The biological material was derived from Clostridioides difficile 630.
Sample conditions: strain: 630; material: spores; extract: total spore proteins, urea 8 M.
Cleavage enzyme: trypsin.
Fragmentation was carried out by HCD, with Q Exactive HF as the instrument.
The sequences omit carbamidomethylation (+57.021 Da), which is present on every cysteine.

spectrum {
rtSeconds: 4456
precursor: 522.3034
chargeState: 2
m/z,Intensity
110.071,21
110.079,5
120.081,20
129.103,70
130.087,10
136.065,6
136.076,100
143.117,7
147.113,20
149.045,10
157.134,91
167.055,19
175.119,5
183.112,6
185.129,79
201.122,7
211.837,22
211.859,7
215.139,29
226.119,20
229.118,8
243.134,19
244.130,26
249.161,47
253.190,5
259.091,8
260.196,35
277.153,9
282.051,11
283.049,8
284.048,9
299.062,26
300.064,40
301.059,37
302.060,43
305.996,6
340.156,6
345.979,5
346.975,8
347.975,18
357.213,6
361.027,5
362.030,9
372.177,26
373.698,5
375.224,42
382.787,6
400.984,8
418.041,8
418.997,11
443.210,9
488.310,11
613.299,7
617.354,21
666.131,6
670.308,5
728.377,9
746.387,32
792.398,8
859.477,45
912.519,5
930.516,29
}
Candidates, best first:
  LALQ[+0.9840]EIDKL (secure, 99%)
Modified residues: deamidation on Q4
Precursor error: +1.2 ppm
Explained intensity: 35%
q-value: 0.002
Protein: Phage-related cell wall hydrolase (Endolysin) (CD630_18980, Q187L1)
Species: Clostridioides difficile
Observed mass: 1042.592 Da
Order not fixed by the main ion series: none
Peak identities:
260.20	y2+ +KL
375.22	y3+ +D
488.31	y4+ +I
617.35	y5+ +E
746.39	y6+ +Q[+0.9840]
373.70	y6++
859.48	y7+ +L
930.52	y8+ +A
185.13	b2+ +LA
912.52	b8+
357.21	y3-H2O+
728.38	y6-H2O+
157.13	a2+
372.18	internal-LQ[+0.9840]E